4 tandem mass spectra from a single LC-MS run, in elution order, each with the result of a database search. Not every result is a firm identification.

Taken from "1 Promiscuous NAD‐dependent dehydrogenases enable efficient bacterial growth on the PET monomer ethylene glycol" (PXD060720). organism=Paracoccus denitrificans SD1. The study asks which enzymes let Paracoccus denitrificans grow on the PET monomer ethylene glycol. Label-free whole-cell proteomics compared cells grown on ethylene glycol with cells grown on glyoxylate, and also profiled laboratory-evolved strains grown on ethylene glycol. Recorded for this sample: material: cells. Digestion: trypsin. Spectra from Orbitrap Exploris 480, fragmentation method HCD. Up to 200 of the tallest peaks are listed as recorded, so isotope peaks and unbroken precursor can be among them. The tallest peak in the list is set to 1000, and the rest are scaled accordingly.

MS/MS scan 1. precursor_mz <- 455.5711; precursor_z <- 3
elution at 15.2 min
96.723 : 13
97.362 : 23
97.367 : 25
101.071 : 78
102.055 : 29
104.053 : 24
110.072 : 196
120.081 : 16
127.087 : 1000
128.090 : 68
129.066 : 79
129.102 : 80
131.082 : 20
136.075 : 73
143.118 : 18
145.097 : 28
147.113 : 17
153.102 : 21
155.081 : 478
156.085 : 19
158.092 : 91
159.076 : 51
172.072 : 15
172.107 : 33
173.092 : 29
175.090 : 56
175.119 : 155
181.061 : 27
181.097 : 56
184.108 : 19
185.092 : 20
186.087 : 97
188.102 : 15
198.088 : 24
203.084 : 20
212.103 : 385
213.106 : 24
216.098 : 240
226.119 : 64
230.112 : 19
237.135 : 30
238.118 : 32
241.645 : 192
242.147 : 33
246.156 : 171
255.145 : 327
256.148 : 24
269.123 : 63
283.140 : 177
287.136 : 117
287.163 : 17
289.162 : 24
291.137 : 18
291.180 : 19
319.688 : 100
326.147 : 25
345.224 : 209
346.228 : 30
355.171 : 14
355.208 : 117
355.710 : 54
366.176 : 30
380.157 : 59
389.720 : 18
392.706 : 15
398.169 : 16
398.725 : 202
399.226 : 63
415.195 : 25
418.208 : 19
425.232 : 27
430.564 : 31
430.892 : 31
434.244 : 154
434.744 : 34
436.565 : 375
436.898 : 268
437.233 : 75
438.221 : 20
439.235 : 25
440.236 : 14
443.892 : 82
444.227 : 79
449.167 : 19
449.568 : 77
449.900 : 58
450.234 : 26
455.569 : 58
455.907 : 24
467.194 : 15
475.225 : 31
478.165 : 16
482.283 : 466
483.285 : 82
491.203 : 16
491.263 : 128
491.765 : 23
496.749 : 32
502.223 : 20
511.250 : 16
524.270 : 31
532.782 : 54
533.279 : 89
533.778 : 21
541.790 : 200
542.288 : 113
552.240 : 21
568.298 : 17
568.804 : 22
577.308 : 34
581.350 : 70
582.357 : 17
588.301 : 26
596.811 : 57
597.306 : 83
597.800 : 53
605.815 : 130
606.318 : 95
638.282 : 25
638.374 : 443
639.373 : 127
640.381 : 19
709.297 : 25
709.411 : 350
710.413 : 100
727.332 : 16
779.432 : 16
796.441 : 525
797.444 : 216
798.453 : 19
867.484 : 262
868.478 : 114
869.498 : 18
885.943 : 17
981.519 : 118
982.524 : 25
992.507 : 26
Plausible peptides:
  GPGATNASAGVHVAR: high, 99%
Matched intensity: 86%; Order not fixed by the main ion series: none
Peak annotations: 101.071 int. GA-CO, 110.072 immonium H, 127.087 a2, 128.090 a2 isotope, 129.066 int. GA, 131.082 int. AS-CO, 145.097 int. AT-CO, 155.081 b2, 156.085 b2 isotope, 158.092 y1-NH3, 159.076 int. AS, 173.092 int. AT, 175.119 y1, 184.108 a3, 186.087 int. NA, 188.102 int. TN-CO, 198.088 int. TN-H2O, 212.103 b3, 213.106 b3 isotope, 216.098 int. TN, 226.119 int. PGA, 230.112 int. GAT, 237.135 int. VH, 241.645 y4^2, 242.147 y4^2 isotope, 246.156 y2, 255.145 a4, 256.148 a4 isotope, 269.123 int. ATN-H2O, 283.140 b4, 287.136 int. ATN, 291.180 y5^2, 319.688 y6^2, 345.224 y3, 346.228 y3 isotope, 355.208 y7^2, 355.710 y7^2 isotope, 366.176 b5-H2O, 389.720 y8-H2O^2, 398.725 y8^2, 399.226 y8^2 isotope, 434.244 y9^2, 434.744 y9^2 isotope, 436.565 y14^3, 436.898 y14^3 isotope, 437.233 y14^3 2nd isotope, 449.568 precursor-H2O^3, 449.900 precursor-H2O^3 isotope, 450.234 precursor-H2O^3 2nd isotope, 455.569 precursor^3, 455.907 precursor^3 isotope, 482.283 y4, 483.285 y4 isotope, 491.263 y10^2, 491.765 y10^2 isotope, 532.782 y11-H2O^2, 533.279 y11-NH3^2, 533.778 y11-NH3^2 isotope, 541.790 y11^2, 542.288 y11^2 isotope, 552.240 b7-NH3, 568.298 y12-H2O^2, 568.804 y12-H2O^2 isotope, 577.308 y12^2, 581.350 y5, 582.357 y5 isotope, 596.811 y13-H2O^2, 597.306 y13-NH3^2, 605.815 y13^2, 606.318 y13^2 isotope, 638.282 b8-H2O, 638.374 y6, 639.373 y6 isotope, 640.381 y6 2nd isotope, 709.411 y7, 710.413 y7 isotope, 727.332 b9, 796.441 y8, 797.444 y8 isotope, 798.453 y8 2nd isotope, 867.484 y9, 981.519 y10, 982.524 y10 isotope

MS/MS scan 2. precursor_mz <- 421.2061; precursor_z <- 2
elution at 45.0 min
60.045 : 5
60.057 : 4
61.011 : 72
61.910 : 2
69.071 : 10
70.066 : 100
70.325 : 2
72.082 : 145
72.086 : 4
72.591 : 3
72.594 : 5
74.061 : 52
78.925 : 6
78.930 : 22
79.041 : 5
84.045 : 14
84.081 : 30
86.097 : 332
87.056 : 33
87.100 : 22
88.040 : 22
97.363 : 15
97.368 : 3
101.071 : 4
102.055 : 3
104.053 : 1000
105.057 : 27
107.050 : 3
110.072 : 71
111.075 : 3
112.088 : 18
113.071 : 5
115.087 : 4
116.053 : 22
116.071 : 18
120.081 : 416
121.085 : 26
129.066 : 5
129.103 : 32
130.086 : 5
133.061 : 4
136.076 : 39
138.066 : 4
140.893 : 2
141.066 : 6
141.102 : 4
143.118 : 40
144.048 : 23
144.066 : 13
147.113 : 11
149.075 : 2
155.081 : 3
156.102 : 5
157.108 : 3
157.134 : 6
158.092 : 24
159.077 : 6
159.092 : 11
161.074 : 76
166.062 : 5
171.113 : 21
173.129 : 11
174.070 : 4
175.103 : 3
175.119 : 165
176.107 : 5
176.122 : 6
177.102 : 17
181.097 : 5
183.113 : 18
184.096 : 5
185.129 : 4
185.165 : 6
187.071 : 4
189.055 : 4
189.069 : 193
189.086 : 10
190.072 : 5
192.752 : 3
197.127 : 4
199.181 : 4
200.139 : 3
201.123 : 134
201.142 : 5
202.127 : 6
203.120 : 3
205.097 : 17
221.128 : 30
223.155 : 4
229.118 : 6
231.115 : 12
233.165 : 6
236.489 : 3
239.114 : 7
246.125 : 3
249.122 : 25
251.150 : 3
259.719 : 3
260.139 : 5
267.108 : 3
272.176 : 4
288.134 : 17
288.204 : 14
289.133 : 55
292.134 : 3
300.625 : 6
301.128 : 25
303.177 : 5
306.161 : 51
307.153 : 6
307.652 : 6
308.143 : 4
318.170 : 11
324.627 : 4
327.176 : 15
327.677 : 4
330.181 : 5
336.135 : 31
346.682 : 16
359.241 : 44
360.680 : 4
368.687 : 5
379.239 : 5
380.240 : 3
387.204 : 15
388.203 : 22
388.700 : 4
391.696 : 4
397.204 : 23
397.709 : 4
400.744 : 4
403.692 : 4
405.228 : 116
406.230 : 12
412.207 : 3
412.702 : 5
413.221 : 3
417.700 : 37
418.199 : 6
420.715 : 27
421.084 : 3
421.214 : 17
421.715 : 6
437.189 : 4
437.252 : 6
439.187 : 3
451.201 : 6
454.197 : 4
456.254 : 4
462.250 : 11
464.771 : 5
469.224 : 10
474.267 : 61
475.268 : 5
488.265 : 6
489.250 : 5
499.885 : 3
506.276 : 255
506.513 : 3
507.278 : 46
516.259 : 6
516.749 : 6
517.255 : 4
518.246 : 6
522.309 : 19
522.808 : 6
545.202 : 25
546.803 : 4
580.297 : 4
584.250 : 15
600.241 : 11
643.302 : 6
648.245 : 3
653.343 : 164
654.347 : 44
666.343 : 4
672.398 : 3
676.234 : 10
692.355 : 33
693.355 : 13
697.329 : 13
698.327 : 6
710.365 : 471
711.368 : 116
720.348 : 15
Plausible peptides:
  MGFTVMR: high, 99%
Matched intensity: 68%; Order not fixed by the main ion series: none
Peak annotations: 72.082 immonium V, 74.061 immonium T, 104.053 immonium M, 105.057 immonium M isotope, 112.088 immonium R-NH3, 120.081 immonium F, 121.085 immonium F isotope, 157.108 y1-H2O, 158.092 y1-NH3, 161.074 a2, 173.129 int. TV-CO, 175.119 y1, 176.122 y1 isotope, 177.102 int. GF-CO, 183.113 int. TV-H2O, 189.069 b2, 190.072 b2 isotope, 201.123 int. TV, 202.127 int. TV isotope, 203.120 int. VM-CO, 205.097 int. GF, 221.128 int. FT-CO, 231.115 int. VM, 249.122 int. FT, 289.133 y2-NH3, 306.161 y2, 308.143 a3, 318.170 y5-H2O^2, 327.176 y5^2, 327.677 y5^2 isotope, 336.135 b3, 346.682 y6-H2O^2, 388.203 y3-NH3, 405.228 y3, 406.230 y3 isotope, 437.189 b4, 488.265 y4-H2O, 489.250 y4-NH3, 506.276 y4, 507.278 y4 isotope, 518.246 b5-H2O, 653.343 y5, 654.347 y5 isotope, 692.355 y6-H2O, 693.355 y6-H2O isotope, 710.365 y6, 711.368 y6 isotope

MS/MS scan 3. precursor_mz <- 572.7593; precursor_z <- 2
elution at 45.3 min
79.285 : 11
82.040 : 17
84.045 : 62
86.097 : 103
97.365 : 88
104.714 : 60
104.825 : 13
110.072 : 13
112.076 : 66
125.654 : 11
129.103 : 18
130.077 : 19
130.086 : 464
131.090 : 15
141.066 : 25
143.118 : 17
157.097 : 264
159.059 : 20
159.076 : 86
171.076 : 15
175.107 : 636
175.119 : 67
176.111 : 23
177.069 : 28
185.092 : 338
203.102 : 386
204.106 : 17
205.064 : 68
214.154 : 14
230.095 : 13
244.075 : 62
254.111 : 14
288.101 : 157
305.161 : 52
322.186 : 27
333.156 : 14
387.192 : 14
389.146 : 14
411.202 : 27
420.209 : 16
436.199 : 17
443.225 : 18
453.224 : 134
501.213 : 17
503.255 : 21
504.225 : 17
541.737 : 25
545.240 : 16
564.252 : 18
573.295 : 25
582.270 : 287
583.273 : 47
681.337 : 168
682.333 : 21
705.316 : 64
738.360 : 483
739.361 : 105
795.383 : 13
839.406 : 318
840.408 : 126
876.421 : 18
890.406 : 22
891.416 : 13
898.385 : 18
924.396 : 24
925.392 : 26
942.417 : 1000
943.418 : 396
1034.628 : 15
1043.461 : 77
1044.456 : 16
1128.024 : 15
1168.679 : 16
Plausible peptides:
  TTCTGVEMFR: fairly high, 90%
Peak annotations: 84.045 immonium E-H2O, 129.103 int. GV-CO, 141.066 int. TG-H2O, 157.097 int. GV, 159.076 int. TG, 175.107 a2, 175.119 y1, 176.111 a2 isotope, 177.069 int. TC-CO, 185.092 b2-H2O, 203.102 b2, 204.106 b2 isotope, 205.064 int. TC, 288.101 b3-H2O, 305.161 y2-NH3, 322.186 y2, 389.146 b4-H2O, 411.202 y7-H2O^2, 420.209 y7^2, 436.199 y3-NH3, 453.224 y3, 545.240 b6-H2O, 564.252 precursor-NH3^2, 582.270 y4, 583.273 y4 isotope, 681.337 y5, 738.360 y6, 739.361 y6 isotope, 839.406 y7, 840.408 y7 isotope, 924.396 y8-H2O, 925.392 y8-NH3, 942.417 y8, 943.418 y8 isotope, 1043.461 y9, 1044.456 y9 isotope

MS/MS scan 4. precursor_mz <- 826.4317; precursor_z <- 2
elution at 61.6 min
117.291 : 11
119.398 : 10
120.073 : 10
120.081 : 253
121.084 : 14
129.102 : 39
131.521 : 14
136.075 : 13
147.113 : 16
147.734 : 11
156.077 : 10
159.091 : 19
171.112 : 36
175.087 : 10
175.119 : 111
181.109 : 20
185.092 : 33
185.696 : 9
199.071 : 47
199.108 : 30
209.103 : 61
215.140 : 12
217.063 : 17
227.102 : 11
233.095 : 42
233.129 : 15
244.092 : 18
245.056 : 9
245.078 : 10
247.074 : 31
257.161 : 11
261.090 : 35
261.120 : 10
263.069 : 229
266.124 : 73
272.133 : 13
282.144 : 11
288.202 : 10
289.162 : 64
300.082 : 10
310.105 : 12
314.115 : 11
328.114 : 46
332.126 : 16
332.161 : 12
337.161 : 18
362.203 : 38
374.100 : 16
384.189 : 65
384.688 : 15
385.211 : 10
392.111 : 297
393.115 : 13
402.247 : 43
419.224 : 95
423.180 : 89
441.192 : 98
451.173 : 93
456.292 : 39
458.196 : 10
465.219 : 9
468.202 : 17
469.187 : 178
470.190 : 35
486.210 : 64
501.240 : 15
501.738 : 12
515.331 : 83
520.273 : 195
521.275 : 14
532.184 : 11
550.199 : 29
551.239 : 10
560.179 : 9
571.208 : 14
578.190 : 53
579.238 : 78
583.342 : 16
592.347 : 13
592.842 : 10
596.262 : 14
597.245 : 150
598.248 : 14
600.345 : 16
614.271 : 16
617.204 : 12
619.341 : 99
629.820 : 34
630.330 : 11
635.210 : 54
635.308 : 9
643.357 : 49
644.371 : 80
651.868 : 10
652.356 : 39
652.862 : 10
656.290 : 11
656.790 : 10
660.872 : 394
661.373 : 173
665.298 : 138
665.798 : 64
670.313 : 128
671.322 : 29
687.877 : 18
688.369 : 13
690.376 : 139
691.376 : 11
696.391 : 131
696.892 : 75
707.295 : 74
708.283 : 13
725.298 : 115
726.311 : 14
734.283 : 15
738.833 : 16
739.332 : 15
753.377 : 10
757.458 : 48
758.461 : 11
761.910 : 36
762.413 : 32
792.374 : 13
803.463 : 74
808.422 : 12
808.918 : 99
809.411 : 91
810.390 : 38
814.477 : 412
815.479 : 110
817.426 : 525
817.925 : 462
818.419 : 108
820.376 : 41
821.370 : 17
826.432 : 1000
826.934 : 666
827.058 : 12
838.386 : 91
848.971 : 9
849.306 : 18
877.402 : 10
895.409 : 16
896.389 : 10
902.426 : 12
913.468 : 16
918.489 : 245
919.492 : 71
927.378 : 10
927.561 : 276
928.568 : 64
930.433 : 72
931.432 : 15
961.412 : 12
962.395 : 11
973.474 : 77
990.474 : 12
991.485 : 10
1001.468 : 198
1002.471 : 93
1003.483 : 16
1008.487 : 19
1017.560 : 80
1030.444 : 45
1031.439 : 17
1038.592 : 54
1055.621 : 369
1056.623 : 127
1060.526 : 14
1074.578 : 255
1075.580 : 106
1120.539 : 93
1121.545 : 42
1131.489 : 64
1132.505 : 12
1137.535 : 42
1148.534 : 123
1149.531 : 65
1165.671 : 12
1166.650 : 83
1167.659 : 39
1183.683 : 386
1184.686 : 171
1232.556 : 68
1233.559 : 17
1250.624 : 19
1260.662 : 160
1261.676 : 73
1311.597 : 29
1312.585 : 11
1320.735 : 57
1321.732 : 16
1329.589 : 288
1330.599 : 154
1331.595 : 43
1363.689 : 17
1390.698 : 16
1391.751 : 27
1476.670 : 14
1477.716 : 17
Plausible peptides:
  QHRQESEELLGVAR: medium, 75%
  QHRQESELELGVAR: very low, 5%
Peak annotations for the first candidate: 175.119 y1, 266.124 b2, 402.247 y4, 515.331 y5, 757.458 y7, 758.461 y7 isotope, 817.426 precursor-H2O^2, 817.925 precursor-H2O^2 isotope, 826.432 precursor^2, 826.934 precursor^2 isotope, 877.402 b7-H2O, 895.409 b7, 1137.535 b9, 1250.624 b10, 1477.716 b13
Further peaks fit a co-eluting peptide: M[Oxidation]DEWGVDIAVTGSQK (2+, m/z 826.38): 147.113 y1, 263.069 b2, 362.203 y3, 392.111 b3, 419.224 y4, 520.273 y5, 578.190 b4, 619.341 y6, 635.210 b5, 690.376 y7, 734.283 b6, 803.463 y8, 849.306 b7, 918.489 y9, 962.395 b8, 1017.560 y10, 1074.578 y11, 1132.505 b10, 1260.662 y12